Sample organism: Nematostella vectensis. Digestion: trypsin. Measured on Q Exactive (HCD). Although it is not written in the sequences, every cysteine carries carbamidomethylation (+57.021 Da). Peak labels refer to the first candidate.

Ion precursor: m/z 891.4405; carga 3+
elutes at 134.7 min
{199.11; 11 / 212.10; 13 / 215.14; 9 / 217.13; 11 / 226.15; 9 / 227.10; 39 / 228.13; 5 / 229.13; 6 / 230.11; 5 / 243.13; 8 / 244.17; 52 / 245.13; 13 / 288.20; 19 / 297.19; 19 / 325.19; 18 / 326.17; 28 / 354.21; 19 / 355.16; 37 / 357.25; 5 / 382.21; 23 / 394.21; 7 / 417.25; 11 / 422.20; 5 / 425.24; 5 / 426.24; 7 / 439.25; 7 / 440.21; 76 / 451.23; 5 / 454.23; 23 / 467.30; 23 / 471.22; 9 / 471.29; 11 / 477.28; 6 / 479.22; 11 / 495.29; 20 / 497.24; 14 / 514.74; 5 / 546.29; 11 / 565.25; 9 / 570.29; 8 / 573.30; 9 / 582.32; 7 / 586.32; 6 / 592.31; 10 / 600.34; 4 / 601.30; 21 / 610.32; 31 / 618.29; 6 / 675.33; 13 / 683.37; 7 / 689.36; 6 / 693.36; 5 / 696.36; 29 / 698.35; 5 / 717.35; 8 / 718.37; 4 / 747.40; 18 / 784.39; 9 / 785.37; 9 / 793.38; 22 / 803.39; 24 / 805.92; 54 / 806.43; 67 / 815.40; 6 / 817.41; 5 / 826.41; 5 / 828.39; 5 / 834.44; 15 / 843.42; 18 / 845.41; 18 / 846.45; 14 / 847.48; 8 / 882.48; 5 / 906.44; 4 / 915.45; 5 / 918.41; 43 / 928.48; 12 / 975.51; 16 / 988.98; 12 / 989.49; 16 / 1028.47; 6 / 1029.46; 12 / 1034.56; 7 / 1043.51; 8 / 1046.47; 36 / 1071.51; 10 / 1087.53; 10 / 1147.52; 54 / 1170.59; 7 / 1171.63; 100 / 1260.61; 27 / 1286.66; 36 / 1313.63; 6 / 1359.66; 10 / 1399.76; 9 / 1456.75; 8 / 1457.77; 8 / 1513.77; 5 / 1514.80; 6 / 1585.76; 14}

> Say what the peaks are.
m/z 288.20: y2 +LR
m/z 417.25: y3 +E
m/z 546.29: y4 +E
m/z 675.33: y5 +E
m/z 803.39: y6 +Q
m/z 918.41: y7 +D
m/z 1046.47: y8 +Q
m/z 1147.52: y9 +T
m/z 1260.61: y10 +L
m/z 1359.66: y11 +V
m/z 1585.76: y13 +PE
m/z 793.38: y13²⁺
m/z 915.45: y15²⁺ +PF
m/z 988.98: y16²⁺ +F
m/z 243.13: b2 +LE
m/z 696.36: b6
m/z 843.42: b7 +F
m/z 1087.53: b9 +PF
m/z 1313.63: b11 +PE
m/z 785.37: y6-H2O
m/z 1028.47: y8-H2O
m/z 1029.46: y8-NH3
m/z 514.74: y8-H2O²⁺
m/z 565.25: y9-H2O²⁺
m/z 784.39: y13-H2O²⁺
m/z 906.44: y15-H2O²⁺
m/z 215.14: a2
m/z 326.17: int(PEV)
m/z 355.16: int(PEQ)
m/z 439.25: int(PEVL)
m/z 454.23: int(PEQV)
m/z 471.22: int(PFPE)
m/z 570.29: int(PFPEV)
m/z 601.30: int(PEQVF)
m/z 683.37: int(PFPEVL)
m/z 698.35: int(PEQVFP)
m/z 989.49: y16²⁺+i

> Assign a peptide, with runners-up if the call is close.
LEPEQVFPFPEVLTQDQEEELR 99%

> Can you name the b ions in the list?
b2, b6, b7, b9 and b11.

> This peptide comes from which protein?
Very long-chain specific acyl-CoA dehydrogenase, mitochondrial (NEMVEDRAFT_v1g226991, A7SA87), residues 8 to 29.

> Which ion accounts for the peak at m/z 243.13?
Peak m/z 243.13 -> b2: the first 2 residues (LE), charge 1+.

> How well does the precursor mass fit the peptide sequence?
The deviation from the calculated m/z of 891.4412 is -0.8 ppm.